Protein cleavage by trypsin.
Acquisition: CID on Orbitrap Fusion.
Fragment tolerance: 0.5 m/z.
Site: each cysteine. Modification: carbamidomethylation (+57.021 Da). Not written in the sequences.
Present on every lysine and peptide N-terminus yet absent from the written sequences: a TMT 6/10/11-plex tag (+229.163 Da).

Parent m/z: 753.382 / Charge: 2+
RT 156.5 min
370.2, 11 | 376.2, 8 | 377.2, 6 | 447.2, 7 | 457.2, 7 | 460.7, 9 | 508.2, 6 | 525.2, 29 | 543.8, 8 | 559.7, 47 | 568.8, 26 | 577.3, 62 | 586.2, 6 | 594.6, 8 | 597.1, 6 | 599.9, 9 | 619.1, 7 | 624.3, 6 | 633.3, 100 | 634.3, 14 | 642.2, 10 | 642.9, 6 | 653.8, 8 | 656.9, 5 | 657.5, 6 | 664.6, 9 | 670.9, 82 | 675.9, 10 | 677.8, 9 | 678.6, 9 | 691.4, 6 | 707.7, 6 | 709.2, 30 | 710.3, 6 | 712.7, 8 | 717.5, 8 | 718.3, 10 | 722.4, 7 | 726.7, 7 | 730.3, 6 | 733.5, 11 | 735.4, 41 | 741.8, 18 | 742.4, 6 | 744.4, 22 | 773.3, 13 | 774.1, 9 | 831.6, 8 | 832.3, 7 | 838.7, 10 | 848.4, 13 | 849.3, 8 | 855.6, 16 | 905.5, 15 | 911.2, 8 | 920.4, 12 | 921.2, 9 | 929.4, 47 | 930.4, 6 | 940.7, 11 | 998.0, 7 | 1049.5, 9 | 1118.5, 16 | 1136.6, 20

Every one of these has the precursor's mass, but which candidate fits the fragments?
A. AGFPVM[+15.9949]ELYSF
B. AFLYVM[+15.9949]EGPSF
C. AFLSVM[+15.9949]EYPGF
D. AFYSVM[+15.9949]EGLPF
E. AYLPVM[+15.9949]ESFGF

The peptide is AYLPVM[+15.9949]ESFGF (E).

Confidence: confident, 99%
Fragment annotation:
* 370.2 = y3
* 457.2 = y4
* 577.3 = b3
* 586.2 = y5
* 733.5 = y6
* 744.4 = prec-H2O++
* 773.3 = b5
* 832.3 = y7
* 920.4 = b6
* 929.4 = y8
* 930.4 = y8 isotope
* 1049.5 = b7
* 1118.5 = b8-H2O
* 1136.6 = b8